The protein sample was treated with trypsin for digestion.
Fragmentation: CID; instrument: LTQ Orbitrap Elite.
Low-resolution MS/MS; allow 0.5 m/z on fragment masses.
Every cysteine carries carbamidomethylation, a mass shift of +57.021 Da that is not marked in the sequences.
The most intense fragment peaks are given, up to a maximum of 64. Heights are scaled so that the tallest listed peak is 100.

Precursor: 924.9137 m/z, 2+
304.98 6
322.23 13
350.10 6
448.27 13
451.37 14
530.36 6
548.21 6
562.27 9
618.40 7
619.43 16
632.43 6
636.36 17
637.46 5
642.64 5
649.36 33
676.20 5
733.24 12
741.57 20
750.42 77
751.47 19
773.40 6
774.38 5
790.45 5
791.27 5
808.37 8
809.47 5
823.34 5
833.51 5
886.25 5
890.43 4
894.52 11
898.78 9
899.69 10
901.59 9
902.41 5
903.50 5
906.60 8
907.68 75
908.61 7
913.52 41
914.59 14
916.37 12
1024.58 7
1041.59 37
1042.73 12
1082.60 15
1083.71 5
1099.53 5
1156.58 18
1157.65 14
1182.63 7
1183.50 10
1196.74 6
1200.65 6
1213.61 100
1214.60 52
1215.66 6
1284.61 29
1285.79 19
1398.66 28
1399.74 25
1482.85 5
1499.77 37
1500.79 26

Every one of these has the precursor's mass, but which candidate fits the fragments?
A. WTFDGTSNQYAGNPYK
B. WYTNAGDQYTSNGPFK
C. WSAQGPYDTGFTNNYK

Option B: WYTNAGDQYTSNGPFK.

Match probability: 0.99
Annotated peaks:
322.23,a2
350.10,b2
448.27,y4
451.37,b3
548.21,b4-17
562.27,y5
618.40,b5-18
619.43,b5-17
632.43,y6-17
636.36,b5
637.46,b5 iso1
649.36,y6
676.20,b6-17
741.57,y14-18^2
750.42,y7
751.47,y7 iso1
790.45,b7-18
791.27,b7-17
808.37,b7
809.47,b7 iso1
913.52,y8
914.59,y8 iso1
1024.58,y9-17
1041.59,y9
1042.73,y9 iso1
1099.53,b9
1156.58,y10
1157.65,y10 iso1
1182.63,b10-18
1183.50,b10-17
1200.65,b10
1213.61,y11
1214.60,y11 iso1
1284.61,y12
1285.79,y12 iso1
1398.66,y13
1399.74,y13 iso1
1499.77,y14
1500.79,y14 iso1